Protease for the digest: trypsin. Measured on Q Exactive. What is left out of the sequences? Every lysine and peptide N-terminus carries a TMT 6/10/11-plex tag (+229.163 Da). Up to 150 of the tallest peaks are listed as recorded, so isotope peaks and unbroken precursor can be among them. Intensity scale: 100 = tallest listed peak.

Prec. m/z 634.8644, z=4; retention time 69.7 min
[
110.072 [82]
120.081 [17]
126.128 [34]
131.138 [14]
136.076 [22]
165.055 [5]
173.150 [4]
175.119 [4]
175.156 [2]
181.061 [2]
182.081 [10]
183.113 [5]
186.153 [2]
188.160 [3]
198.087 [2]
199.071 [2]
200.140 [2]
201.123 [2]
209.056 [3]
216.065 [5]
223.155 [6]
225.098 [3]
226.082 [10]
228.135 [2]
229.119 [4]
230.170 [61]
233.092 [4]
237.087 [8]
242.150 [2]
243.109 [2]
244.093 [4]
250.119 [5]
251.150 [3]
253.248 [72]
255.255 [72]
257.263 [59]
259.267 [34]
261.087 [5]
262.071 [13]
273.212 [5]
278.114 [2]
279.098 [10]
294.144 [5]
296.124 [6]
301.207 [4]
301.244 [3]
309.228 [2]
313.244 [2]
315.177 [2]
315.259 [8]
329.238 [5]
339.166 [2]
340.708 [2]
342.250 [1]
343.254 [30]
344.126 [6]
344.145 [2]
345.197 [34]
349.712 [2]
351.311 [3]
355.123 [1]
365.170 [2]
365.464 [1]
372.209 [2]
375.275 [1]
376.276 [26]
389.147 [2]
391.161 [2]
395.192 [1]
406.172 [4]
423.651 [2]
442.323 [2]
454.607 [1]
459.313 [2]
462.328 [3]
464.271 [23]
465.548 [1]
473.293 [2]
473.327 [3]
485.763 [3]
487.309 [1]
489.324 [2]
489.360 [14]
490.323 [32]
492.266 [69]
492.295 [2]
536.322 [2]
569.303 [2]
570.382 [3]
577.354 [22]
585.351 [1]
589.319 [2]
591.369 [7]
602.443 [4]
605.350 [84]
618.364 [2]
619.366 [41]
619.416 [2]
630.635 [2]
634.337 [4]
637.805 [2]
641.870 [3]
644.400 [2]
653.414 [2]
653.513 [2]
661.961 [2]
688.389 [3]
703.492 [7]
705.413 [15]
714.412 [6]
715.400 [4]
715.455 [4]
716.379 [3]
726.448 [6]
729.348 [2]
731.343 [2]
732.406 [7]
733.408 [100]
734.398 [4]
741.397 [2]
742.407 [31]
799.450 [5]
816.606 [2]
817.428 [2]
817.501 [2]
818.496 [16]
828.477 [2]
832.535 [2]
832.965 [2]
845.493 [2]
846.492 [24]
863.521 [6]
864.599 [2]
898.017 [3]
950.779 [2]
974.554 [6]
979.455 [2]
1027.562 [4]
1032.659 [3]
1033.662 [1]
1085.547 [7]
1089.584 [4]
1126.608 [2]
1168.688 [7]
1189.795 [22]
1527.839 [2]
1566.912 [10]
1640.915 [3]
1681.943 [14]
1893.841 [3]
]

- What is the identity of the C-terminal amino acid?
  Lysine [K].

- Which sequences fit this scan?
  1) DFIHIDDFDKETILK (0.99)

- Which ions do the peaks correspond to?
  b_3 at 605.350 | immonium H at 110.072 | b_2 at 492.266 | whole tag at 230.170 | tag reporter at 126.128 | b_1 at 345.197 | b_4 at 742.407 | y_1 at 376.276 | a_2 at 464.271 | y_6 at 1189.795 | a_3 at 577.354 | immonium F at 120.081 | tag reporter at 131.138 | y_2 at 489.360 | y_10 at 1681.943 | y_9 at 1566.912 | b_7 at 1085.547 | y_4 at 703.492 | a_4 at 714.412 | y_8++ at 726.448 | y_3 at 602.443 | y_11++ at 898.017 | b_6++ at 485.763 | y_5 at 832.535 | y_10-NH3++ at 832.965 | internal-IDD at 344.145 | y_7-NH3++ at 644.400

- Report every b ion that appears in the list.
  b1, b2, b3, b4, b6 and b7.

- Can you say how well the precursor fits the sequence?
  Against the calculated m/z of 634.8621, the error is +3.6 ppm.

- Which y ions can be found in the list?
  y1, y2, y3, y4, y5, y6, y8, y9, y10 and y11.